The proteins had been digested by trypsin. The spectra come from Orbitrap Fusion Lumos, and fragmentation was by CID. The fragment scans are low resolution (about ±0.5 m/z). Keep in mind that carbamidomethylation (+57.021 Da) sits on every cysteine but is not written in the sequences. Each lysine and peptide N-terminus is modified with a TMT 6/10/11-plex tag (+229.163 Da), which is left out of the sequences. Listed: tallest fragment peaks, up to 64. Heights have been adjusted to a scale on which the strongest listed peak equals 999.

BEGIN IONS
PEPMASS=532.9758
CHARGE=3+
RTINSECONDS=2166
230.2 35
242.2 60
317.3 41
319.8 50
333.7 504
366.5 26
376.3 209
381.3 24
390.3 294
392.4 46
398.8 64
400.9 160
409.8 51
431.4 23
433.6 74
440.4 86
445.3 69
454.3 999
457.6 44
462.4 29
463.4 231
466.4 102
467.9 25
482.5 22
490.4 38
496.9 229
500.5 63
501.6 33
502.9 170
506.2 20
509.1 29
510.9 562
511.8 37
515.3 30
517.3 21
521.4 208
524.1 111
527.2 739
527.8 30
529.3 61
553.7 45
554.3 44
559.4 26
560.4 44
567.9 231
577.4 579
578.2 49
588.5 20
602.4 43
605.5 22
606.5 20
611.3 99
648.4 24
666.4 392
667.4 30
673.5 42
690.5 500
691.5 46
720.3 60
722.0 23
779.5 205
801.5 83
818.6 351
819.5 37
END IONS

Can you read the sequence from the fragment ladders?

In neutral form, the 3+ precursor at m/z 532.9758 has a mass of 1595.906 Da.

The y ions, taken from the C-terminus, build up from water plus a proton (19.018):
y1 376.3: +357.3 = K(+229.16)
y2 463.4: +87.1 = S
y3 577.4: +114.0 = N
y4 690.5: +113.1 = L/I
y5 818.6: +128.1 = Q
Taking the last y ion from MH+ leaves 778.3 = a gap, not read here

b ladder, starting at 1.007 for a proton, read from the N-terminus:
b1 317.3: +316.3 = S with the terminal +229.16
b3 529.3: +212.0 = perhaps D + P, or L/I + V (order unknown)
b4 666.4: +137.1 = H
b5 779.5: +113.1 = L/I

Reading, N- to C-terminus: S[gap 212.0]HLQLNSK (unresolved stretches are given as masses). Mass does not tell L from I, so L stands for either.

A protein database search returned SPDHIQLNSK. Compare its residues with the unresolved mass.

212.0 = PD (calculated 212.080)
The whole peptide comes to 1595.904 Da, against 1595.906 measured.

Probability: 0.99
Assignments: b1 = 317.3, b4++ = 333.7, y1 = 376.3, b5++ = 390.3, y5-H2O++ = 400.9, y5++ = 409.8, b6++ = 454.3, y2 = 463.4, y6++ = 466.4, b7++ = 510.9, parent-H2O+++ = 527.2, b3 = 529.3, y3-NH3 = 560.4, b8++ = 567.9, y3 = 577.4, y3 M+1 = 578.2, b9++ = 611.3, b4-H2O = 648.4, b4 = 666.4, b4 M+1 = 667.4, y4-NH3 = 673.5, y4 = 690.5, y4 M+1 = 691.5, b5 = 779.5, y5-NH3 = 801.5, y5 = 818.6, y5 M+1 = 819.5